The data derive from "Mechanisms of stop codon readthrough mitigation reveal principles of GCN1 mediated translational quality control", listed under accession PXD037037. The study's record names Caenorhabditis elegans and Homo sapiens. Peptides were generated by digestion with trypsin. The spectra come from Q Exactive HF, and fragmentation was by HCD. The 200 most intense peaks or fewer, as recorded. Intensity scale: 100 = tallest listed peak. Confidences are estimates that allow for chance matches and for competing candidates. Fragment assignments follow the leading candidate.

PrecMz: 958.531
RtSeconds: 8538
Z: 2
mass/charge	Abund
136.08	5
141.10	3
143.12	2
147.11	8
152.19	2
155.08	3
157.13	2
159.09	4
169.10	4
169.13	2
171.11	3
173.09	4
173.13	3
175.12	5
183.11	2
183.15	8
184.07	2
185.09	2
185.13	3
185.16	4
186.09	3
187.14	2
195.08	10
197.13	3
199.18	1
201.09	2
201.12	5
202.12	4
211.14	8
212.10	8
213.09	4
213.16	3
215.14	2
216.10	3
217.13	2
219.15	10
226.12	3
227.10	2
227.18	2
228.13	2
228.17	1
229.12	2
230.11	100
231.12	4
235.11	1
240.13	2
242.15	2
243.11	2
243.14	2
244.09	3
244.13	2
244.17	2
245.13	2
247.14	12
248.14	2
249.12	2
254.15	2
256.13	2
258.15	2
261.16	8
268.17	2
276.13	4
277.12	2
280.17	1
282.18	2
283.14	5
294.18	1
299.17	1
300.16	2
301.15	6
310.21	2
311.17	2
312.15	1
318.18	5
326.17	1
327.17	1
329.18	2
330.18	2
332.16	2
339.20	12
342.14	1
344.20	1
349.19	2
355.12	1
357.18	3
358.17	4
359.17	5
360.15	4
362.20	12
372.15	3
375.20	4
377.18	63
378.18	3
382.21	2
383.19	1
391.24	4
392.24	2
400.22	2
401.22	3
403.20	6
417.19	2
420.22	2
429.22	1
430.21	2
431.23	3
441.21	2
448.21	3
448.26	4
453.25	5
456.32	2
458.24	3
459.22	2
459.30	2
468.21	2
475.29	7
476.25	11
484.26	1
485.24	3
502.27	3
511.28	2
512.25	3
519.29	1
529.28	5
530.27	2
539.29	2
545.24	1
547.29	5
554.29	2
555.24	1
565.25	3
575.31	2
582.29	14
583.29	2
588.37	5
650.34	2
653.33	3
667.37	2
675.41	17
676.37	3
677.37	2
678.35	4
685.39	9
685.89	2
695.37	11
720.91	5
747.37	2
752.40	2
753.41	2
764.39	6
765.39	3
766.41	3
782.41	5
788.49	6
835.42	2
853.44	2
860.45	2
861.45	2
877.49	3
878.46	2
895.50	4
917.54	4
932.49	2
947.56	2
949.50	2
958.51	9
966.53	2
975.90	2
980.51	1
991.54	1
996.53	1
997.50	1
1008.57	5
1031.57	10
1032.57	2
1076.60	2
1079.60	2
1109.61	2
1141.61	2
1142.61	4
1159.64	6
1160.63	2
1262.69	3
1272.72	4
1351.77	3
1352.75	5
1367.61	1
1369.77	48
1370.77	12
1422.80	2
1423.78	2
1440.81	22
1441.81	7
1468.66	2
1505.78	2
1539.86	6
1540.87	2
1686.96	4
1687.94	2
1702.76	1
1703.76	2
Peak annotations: 147.11 is y1, 261.16 is y2, 362.20 is y3, 475.29 is y4, 588.37 is y5, 675.41 is y6, 788.49 is y7, 917.54 is y8, 1031.57 is y9, 1159.64 is y10, 1272.72 is y11, 1369.77 is y12, 685.39 is y12++, 1440.81 is y13, 720.91 is y13++, 1539.86 is y14, 230.11 is b2, 377.18 is b3, 476.25 is b4, 547.29 is b5, 244.13 is y2-NH3, 344.20 is y3-H2O, 1141.61 is y10-H2O, 1142.61 is y10-NH3, 1351.77 is y12-H2O, 1352.75 is y12-NH3, 1422.80 is y13-H2O, 212.10 is b2-H2O, 213.09 is b2-NH3, 359.17 is b3-H2O, 360.15 is b3-NH3, 458.24 is b4-H2O, 459.22 is b4-NH3, 529.28 is b5-H2O, 530.27 is b5-NH3, 202.12 is a2, 349.19 is a3, 448.26 is a4, 519.29 is a5, 141.10 is internal AP-CO, 143.12 is internal VA-CO, 169.10 is internal AP, 171.11 is internal VA, 173.13 is internal IS-CO, 183.11 is internal IS-H2O, 183.15 is internal PL-CO, 187.14 is internal LT-CO, 197.13 is internal LT-H2O, 199.18 is internal LL-CO, 201.12 is internal IS, 211.14 is internal PL, 215.14 is internal LT, 216.10 is internal TN, 219.15 is internal FV-CO, 227.18 is internal LL, 242.15 is internal LQ, 243.11 is internal QN, 244.09 is internal NE, 247.14 is internal FV, 248.14 is internal QF-CO, 268.17 is internal VAP, 276.13 is internal QF, 282.18 is internal APL, 311.17 is internal LTN-H2O, 318.18 is internal FVA, 329.18 is internal LTN, 339.20 is internal PLQ, 372.15 is internal QNE, 375.20 is internal QFV, 453.25 is internal PLQN, 485.24 is internal LQNE, 582.29 is internal PLQNE, 695.37 is internal PLQNEI, 231.12 is b2 isotope, 378.18 is b3 isotope, 583.29 is internal PLQNE isotope, 685.89 is y12++ isotope, 1032.57 is y9 isotope, 1370.77 is y12 isotope, 1441.81 is y13 isotope, 1540.87 is y14 isotope
Top hit: TQFVAPLQNEISLLTNK - almost certain, 99%
Backbone bonds with an ion: 15 of 16
Species: Caenorhabditis elegans
Measured neutral mass: 1915.047 Da
Order not fixed by the main ion series: T1-Q2